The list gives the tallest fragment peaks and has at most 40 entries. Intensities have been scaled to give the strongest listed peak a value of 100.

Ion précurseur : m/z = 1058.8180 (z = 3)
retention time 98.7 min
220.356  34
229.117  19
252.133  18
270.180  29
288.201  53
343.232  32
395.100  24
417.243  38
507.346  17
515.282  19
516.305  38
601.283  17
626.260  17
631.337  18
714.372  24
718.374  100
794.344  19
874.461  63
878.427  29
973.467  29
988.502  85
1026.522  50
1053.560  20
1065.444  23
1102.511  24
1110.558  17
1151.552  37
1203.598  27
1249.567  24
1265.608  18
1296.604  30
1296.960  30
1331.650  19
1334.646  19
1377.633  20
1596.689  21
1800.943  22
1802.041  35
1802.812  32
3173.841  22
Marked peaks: 288.201 y2, 417.243 y3, 516.305 y4, 631.337 y5, 718.374 y6, 874.461 y8, 988.502 y9, 1151.552 y10, 1265.608 y11, 1596.689 y14, 270.180 b3, 601.283 b6, 714.372 b7, 973.467 b9, 1102.511 b10, 1249.567 b11, 1377.633 y12-NH3, 229.117 int DI
Sequence: VIGESDIMQEFLSESDENYNGVSDVELR, probability 0.99
Mods: none
Elemental formula: C134H208N34O53S
Calculated mass: 3173.4347 Da
Precursor mass error: -0.8 ppm
Intensity explained: 54%
Backbone bonds with an ion: 16 of 27
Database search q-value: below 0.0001
Protein: Sorting nexin-27 (SNX27, Q96L92)
Protein positions: 251-278
Measured neutral mass: 3173.432 Da

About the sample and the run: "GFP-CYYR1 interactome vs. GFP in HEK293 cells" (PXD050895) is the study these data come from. The sample comes from Homo sapiens. Experimental condition: strain: HEK293; material: cell lysate; extract: GFP-Trap affinity pull-down. Protease: trypsin. These are HCD spectra acquired on Q Exactive HF-X.